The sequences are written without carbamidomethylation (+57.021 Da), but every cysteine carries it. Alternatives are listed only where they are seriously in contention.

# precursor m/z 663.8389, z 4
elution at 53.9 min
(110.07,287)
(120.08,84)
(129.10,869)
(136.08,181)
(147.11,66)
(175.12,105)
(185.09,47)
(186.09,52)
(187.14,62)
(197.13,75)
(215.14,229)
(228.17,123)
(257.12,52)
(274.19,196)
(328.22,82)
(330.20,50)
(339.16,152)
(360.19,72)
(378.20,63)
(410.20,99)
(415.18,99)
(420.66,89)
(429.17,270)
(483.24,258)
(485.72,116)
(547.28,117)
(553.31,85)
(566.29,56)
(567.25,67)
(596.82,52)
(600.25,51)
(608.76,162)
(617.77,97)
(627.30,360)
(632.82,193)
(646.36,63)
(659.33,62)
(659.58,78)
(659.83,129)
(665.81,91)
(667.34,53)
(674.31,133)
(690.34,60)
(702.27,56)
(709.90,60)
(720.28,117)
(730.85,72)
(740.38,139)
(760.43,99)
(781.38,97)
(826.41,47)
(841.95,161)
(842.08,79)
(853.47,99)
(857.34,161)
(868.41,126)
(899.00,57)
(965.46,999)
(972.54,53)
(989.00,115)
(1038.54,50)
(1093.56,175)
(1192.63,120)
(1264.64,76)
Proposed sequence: KDDEMTHLYTLIVKPSNTYEVR, almost certain
Modified residues: none | Elemental formula: C117H186N30O38S | Precursor neutral mass: 2651.326 Da | Specificity: one end was not made by the enzyme | Order taken from the database: D2-T6, Y19-E20
Identified fragments: 175.12: y1, 274.19: y2, 566.29: y4, 667.34: y5, 781.38: y6, 868.41: y7, 965.46: y8, 483.24: y8^2, 1093.56: y9, 547.28: y9^2, 1192.63: y10, 596.82: y10^2, 709.90: y12^2, 760.43: y13^2, 841.95: y14^2, 842.08: y21^3, 720.28: b6, 857.34: b7, 429.17: b7^2, 485.72: b8^2, 567.25: b9^2, 617.77: b10^2, 674.31: b11^2, 730.85: b12^2, 702.27: b6-H2O, 420.66: b7-NH3^2, 608.76: b10-H2O^2, 665.81: b11-NH3^2, 659.33: prec-H2O^4, 659.58: prec-NH3^4, 185.09: int. PS, 187.14: int. TL-CO, 197.13: int. TL-H2O, 215.14: int. TL, 228.17: int. VK, 328.22: int. TLI, 360.19: int. LYT-H2O, 378.20: int. LYT, 110.07: immonium H, 136.08: immonium Y, 659.83: prec-NH3^4+i

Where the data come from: Biological source: Actinia fragacea. Experimental condition: extract: SDT buffer protein extract, trypsin digest. The protein sample was treated with trypsin for digestion. The mass spectrometer used was Q Exactive HF, with HCD as the fragmentation method.